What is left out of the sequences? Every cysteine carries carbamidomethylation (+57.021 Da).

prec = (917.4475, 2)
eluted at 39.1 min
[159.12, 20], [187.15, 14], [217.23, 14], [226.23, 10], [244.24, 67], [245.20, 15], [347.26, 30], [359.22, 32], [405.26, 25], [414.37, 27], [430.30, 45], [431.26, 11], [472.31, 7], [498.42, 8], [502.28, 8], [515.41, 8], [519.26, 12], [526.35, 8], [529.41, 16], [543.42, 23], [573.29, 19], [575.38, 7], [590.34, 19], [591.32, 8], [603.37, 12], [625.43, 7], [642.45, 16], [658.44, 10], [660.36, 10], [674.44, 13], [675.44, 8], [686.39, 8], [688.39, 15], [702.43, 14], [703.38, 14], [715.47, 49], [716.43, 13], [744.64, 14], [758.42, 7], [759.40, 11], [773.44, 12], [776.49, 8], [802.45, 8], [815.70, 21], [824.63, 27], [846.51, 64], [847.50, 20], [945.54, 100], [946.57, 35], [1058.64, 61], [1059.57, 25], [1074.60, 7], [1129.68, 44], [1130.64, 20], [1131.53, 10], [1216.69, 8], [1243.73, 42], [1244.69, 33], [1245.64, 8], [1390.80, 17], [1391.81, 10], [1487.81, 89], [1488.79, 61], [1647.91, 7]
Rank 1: SVCPFNAIVMGEDGLPK
Confidence in the match: 99%
Formula: C80H128N20O25S2; Monoisotopic mass: 1832.8801 Da; Share of listed intensity explained: 72%; Cleavages seen: 13 of 16; Residues the ladder does not order: S1-V2, G14-L15, P16-K17
Identified fragments:
- 244.24: y2+
- 414.37: y4+
- 529.41: y5+
- 658.44: y6+
- 715.47: y7+
- 846.51: y8+
- 945.54: y9+
- 1058.64: y10+
- 1129.68: y11+
- 1243.73: y12+
- 1390.80: y13+
- 1487.81: y14+
- 744.64: y14++
- 1647.91: y15+
- 824.63: y15++
- 187.15: b2+
- 347.26: b3+
- 591.32: b5+
- 776.49: b7+
- 226.23: y2-H2O+
- 815.70: y15-H2O++
- 573.29: b5-H2O+
- 688.39: b6-NH3+
- 758.42: b7-H2O+
- 759.40: b7-NH3+
- 159.12: a2+
- 716.43: y7+ isotope
- 847.50: y8+ isotope
- 946.57: y9+ isotope
- 1059.57: y10+ isotope
- 1130.64: y11+ isotope
- 1244.69: y12+ isotope
- 1391.81: y13+ isotope
- 1488.79: y14+ isotope

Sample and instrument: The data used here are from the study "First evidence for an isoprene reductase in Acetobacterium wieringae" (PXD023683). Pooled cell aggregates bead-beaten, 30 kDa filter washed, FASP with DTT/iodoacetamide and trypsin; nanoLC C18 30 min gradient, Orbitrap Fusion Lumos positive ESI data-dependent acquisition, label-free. Sample details: organism: enrichment culture (Acetobacterium wieringae and Comamonas sp.); material: cells; medium: H2/bicarbonate minimal medium; treatment: isoprene; time: 10 days. For digestion, trypsin was used. Run on Orbitrap Fusion Lumos, fragmented with HCD. Fragment masses are of low resolution, good to about 0.5 m/z.